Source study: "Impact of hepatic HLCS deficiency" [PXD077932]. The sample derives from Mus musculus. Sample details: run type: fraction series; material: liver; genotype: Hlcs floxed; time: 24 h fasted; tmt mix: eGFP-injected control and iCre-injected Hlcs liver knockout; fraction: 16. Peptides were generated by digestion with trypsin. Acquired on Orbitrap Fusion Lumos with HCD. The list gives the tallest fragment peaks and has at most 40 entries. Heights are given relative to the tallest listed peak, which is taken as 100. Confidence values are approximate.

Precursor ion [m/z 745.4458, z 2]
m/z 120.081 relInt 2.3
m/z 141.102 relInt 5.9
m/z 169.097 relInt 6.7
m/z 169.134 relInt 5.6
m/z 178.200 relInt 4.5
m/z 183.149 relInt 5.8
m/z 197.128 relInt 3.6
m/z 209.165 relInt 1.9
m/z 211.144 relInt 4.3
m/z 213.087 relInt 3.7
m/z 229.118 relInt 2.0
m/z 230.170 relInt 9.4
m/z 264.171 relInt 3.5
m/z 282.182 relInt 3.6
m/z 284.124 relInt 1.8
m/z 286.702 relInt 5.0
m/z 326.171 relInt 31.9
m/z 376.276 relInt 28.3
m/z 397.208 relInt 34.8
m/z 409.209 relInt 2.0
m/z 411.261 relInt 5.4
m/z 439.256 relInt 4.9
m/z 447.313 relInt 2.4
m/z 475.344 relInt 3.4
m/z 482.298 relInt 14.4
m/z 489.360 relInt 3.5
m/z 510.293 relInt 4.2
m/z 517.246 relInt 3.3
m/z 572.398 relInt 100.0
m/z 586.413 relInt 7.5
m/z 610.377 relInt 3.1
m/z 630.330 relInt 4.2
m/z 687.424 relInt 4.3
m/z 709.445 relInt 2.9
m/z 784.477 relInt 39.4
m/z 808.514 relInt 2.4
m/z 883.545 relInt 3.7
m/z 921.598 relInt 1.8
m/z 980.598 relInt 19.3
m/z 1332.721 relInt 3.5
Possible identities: {"APLDIPVPDPVK[+229.1629]": "99%"}
PTMs: a TMT 6/10/11-plex tag on K12
Molecular formula: C67[13C]4H117N14[15N]O19
Mass error: +1.1 ppm
Matched intensity: 86%
Bond coverage: 10 of 11
Protein match: Proteasome activator complex subunit 1 (Psme1, P97371)
Residues: 59-70
Residues the ladder does not order: A1-P2
Matched peaks: {"a2": 141.102, "b2": 169.097, "int. PV-CO": 169.134, "int. PL-CO": 183.149, "int. PV": 197.128, "int. PL": 211.144, "int. PD": 213.087, "int. LD": 229.118, "intact tag": 230.170, "b3-H2O": 264.171, "b3": 282.182, "int. PLD": 326.171, "y1": 376.276, "b4": 397.208, "int. PVPD": 409.209, "int. PLDI": 439.256, "y2": 475.344, "a5": 482.298, "b5": 510.293, "y3": 572.398, "y4": 687.424, "y5": 784.477, "y6": 883.545, "y7": 980.598}